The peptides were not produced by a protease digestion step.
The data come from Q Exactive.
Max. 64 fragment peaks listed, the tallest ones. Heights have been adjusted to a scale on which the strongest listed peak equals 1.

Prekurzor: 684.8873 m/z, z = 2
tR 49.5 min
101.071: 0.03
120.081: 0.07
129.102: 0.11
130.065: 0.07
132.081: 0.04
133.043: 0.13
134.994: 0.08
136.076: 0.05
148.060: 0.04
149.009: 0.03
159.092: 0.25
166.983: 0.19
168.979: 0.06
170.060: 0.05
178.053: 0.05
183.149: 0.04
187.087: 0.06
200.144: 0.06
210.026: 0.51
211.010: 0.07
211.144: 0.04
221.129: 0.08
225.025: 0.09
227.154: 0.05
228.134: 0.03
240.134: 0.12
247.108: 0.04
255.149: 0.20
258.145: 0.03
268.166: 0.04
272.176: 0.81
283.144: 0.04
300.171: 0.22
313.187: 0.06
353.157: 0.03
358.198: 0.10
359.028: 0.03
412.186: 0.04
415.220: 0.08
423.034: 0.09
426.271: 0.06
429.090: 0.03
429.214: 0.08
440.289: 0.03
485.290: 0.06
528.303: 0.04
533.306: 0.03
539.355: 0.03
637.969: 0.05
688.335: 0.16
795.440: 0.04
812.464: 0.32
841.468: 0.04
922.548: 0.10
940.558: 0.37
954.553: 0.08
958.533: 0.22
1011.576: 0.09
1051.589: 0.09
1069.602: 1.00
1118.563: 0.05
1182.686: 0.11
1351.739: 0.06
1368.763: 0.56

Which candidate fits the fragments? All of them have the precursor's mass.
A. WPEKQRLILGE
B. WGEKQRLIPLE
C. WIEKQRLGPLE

C

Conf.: near certain
Interpreted peaks: 101.071 [imm. Q] | 148.060 [y1] | 159.092 [imm. W] | 183.149 [int(PL-28)] | 211.144 [int(PL)] | 240.134 [int(EK-18)] | 258.145 [int(EK)] | 268.166 [int(LGP)] | 272.176 [a2] | 300.171 [b2] | 358.198 [y3] | 415.220 [y4] | 429.214 [b3] | 528.303 [y5] | 795.440 [y7-17] | 812.464 [y7] | 841.468 [b6] | 922.548 [y8-18] | 940.558 [y8] | 954.553 [b7] | 1011.576 [b8] | 1051.589 [y9-18] | 1069.602 [y9] | 1182.686 [y10] | 1368.763 [p]